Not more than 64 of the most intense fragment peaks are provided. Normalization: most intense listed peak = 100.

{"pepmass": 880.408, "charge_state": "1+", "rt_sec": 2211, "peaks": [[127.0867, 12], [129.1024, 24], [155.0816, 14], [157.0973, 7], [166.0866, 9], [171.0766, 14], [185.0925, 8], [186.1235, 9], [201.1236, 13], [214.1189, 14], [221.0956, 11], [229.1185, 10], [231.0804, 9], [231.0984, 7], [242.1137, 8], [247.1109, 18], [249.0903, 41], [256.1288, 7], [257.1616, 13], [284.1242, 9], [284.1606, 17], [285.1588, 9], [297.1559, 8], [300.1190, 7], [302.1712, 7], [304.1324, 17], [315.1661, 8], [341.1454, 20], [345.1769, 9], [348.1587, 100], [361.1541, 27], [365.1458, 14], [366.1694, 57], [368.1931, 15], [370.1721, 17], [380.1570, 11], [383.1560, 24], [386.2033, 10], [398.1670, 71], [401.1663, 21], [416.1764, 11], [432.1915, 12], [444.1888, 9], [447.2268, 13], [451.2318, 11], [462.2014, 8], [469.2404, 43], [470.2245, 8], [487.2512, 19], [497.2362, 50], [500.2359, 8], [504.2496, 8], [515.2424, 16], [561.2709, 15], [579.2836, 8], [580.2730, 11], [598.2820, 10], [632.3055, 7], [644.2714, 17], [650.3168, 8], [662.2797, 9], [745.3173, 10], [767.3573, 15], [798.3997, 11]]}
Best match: ETAGGVM[Oxidation]TV
Confidence: 99%
Modified residues: oxidation on M7 | Molecular formula: C35H61N9O15S | Intensity explained: 50% | Organism: Homo sapiens
Ions assigned: 366.1694 y3, 579.2836 y6, 650.3168 y7, 231.0984 b2, 416.1764 b5, 515.2424 b6, 662.2797 b7, 201.1236 y2-H2O, 302.1712 y3-CH4SO, 348.1587 y3-H2O, 447.2268 y4-H2O, 504.2496 y5-H2O, 561.2709 y6-H2O, 632.3055 y7-H2O, 341.1454 b4-H2O, 398.1670 b5-H2O, 497.2362 b6-H2O, 598.2820 b7-CH4SO, 644.2714 b7-H2O, 745.3173 b8-H2O, 487.2512 a6, 214.1189 internal GGV, 304.1324 internal GVM[Oxidation], 361.1541 internal GGVM[Oxidation]

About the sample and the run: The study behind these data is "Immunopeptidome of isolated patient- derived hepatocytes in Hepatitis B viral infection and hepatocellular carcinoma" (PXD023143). Source species: Homo sapiens. No protease step here; the peptides were measured undigested. Acquisition: HCD on Orbitrap Fusion Lumos.